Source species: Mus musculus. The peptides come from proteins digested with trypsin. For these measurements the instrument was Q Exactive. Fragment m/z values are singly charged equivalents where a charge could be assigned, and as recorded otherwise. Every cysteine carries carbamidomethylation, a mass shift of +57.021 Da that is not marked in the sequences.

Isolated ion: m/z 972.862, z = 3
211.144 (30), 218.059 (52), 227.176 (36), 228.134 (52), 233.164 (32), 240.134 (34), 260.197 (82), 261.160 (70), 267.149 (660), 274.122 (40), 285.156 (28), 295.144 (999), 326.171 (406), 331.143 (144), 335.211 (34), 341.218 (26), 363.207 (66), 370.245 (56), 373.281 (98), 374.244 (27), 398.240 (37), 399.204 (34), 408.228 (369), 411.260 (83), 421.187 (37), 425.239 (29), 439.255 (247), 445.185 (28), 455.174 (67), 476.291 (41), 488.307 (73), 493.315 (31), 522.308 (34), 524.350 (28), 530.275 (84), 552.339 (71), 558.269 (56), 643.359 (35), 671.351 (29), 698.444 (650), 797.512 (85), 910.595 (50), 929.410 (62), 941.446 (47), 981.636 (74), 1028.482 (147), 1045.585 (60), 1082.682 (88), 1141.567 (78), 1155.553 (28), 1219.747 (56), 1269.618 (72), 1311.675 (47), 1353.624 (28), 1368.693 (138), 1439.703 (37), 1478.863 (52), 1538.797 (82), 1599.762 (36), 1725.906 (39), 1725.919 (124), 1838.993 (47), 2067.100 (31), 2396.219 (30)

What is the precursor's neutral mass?
Neutral mass = 3 × (m/z − 1.00728) = 2915.564 Da.

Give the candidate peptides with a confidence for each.
FFLLCGLGGIISCGTTHTALVPLDLIK (firm)

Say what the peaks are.
260.197 (y2), 373.281 (y3), 488.307 (y4), 698.444 (y6), 797.512 (y7), 910.595 (y8), 981.636 (y9), 1082.682 (y10), 1219.747 (y11), 1478.863 (y14), 1725.919 (y16), 1838.993 (y17), 295.144 (b2), 408.228 (b3), 267.149 (a2), 211.144 (PL internal), 218.059 (CG internal), 227.176 (LL internal), 228.134 (GLG internal), 233.164 (FL-CO internal), 261.160 (FL internal), 274.122 (LC internal), 285.156 (GLGG internal), 326.171 (PLD internal), 331.143 (LCG internal), 341.218 (LGGI internal), 374.244 (FLL internal), 425.239 (VPLD internal), 439.255 (PLDL internal), 552.339 (PLDLI internal)

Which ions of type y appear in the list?
y2, y3, y4, y6, y7, y8, y9, y10, y11, y14, y16 and y17.

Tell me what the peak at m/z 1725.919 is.
The peak at m/z 1725.919 is assigned to y16, which represents the last 16 residues (SCGTTHTALVPLDLIK), charge 1+.